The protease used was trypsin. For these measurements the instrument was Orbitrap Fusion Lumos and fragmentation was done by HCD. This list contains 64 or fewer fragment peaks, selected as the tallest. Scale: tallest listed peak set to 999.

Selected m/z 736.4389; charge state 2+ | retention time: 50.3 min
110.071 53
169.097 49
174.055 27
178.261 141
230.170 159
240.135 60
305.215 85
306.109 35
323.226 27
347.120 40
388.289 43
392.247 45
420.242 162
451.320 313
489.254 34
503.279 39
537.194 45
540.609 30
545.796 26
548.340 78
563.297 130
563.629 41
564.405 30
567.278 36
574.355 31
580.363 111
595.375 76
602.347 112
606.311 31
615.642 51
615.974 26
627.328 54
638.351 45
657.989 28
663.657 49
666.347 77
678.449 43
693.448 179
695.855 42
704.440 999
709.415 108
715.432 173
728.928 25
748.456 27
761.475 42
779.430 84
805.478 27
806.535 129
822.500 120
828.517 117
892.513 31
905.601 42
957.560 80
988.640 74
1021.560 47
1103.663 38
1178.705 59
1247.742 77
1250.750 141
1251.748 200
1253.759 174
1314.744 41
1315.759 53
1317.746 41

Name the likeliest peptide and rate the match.
(+304.21)-DM(+15.99)VILEK(+304.21) (prob. 99%)

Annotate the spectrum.
ion	m/z
y1	451.32
y2	580.36
y3	693.45
y4	806.54
y5	905.60
b1	420.24
b2	567.28
b3	666.35
b4	779.43
b5	892.51
b6	1021.56
y6-CH4SO	988.64
b2-CH4SO	503.28
b3-CH4SO	602.35
b4-CH4SO	715.43
b5-CH4SO	828.52
b6-CH4SO	957.56
a1	392.25
a3	638.35
prec-CH4SO^2	704.44
cleaved tag	305.22

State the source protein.
Mitochondrial calcium uniporter regulator 1 (Mcur1, Q9CXD6), residues 211 to 217; number of other genes with the same peptide: 1.

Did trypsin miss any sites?
None present.

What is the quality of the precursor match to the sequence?
Compared with the calculated m/z (736.4379), the error amounts to +1.3 ppm.

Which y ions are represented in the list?
y1, y2, y3, y4 and y5.